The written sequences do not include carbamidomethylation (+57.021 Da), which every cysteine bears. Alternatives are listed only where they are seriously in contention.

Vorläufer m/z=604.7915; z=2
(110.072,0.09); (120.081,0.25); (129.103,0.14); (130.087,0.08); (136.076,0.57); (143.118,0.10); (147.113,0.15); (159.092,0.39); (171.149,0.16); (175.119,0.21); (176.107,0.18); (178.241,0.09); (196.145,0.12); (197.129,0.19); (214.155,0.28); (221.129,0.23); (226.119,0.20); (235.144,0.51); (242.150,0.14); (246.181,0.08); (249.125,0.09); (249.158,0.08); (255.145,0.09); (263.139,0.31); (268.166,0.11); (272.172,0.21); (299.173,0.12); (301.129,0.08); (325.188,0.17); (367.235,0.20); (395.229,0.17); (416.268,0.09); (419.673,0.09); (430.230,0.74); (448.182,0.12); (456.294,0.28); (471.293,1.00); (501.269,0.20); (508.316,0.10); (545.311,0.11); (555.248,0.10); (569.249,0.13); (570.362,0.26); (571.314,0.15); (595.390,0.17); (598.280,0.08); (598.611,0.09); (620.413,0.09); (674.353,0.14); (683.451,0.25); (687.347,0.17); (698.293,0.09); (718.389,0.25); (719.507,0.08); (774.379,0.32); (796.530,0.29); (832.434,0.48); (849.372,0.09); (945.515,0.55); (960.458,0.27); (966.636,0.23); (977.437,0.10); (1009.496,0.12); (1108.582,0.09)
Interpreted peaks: immonium F 120.08 | y1-H2O 129.10 | y1-NH3 130.09 | y1 147.11 | immonium W 159.09 | a2 221.13 | int. APG 226.12 | b2 249.13 | y4 430.23 | y5 501.27 | y6 687.35 | y7 774.38 | y8 960.46
What it could be:
1. FTWSWAPGEK (99%)
Modifications: none
Molecular formula: C59H77N13O15
Precursor error: +1.9 ppm
Share of listed intensity explained: 25%
Bond coverage: 6 of 9
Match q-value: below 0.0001
Neutral mass: 1207.568 Da
Order taken from the database: F1-T2, P7-E9
Looks chimeric with: QLGLLIVPQVK (2+, m/z 604.39): b2 242.15 | y2 246.18 | b3 299.17 | y4 471.29 | y5 570.36 | y6 683.45 | y7 796.53 | y9 966.64

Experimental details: Organism(s): Moorella thermoacetica ATCC 39073. Experimental condition: strain: ATCC 39073. Proteolytic enzyme: trypsin. Instrument: Orbitrap Fusion Lumos (fragmentation by HCD).